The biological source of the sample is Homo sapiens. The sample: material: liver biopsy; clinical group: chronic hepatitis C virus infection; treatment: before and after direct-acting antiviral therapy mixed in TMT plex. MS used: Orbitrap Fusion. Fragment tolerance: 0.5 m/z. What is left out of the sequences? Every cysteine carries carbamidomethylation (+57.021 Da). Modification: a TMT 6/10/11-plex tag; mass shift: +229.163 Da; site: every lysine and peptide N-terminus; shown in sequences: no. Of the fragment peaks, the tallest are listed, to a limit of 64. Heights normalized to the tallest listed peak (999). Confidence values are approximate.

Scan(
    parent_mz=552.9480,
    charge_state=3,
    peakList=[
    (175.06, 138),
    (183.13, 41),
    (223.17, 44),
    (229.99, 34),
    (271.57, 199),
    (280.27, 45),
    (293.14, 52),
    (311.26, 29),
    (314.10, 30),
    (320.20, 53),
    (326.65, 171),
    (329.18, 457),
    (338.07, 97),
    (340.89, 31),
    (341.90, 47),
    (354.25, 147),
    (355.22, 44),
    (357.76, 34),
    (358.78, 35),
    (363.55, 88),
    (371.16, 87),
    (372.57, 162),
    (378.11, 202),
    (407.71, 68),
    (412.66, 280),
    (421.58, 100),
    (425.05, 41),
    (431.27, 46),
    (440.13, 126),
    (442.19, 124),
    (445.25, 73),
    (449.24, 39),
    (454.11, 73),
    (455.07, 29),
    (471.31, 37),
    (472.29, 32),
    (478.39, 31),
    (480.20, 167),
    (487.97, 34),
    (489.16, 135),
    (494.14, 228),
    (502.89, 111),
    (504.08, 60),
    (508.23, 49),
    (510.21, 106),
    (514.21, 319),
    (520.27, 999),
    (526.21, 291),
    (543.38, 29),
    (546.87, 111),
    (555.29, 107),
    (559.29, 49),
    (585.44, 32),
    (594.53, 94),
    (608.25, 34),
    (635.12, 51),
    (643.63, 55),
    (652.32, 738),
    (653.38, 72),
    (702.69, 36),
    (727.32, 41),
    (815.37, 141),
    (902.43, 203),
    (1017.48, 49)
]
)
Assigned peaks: 175.06 [y1]; 371.16 [y3]; 442.19 [y4]; 555.29 [y5]; 652.32 [y6]; 326.65 [y6^2]; 815.37 [y7]; 902.43 [y8]; 1017.48 [y9]; 378.11 [b4^2]; 421.58 [b5^2]; 608.25 [b8^2]; 271.57 [b3-H3PO4^2]; 329.18 [b4-H3PO4^2]; 372.57 [b5-H3PO4^2]; 454.11 [b6-H3PO4^2]; 494.14 [b6-H2O^2]; 502.89 [b7-H3PO4^2]; 559.29 [b8-H3PO4^2]; 445.25 [a2]; 520.27 [parent-H3PO4^3]; 546.87 [parent-H2O^3]; 653.38 [y6 M+1]
Best hit: RSS[Phospho]DSYPLAPVR (likely) or RS[Phospho]SDSYPLAPVR (unlikely)
The doubt is over which residue is modified.
Taxon: Homo sapiens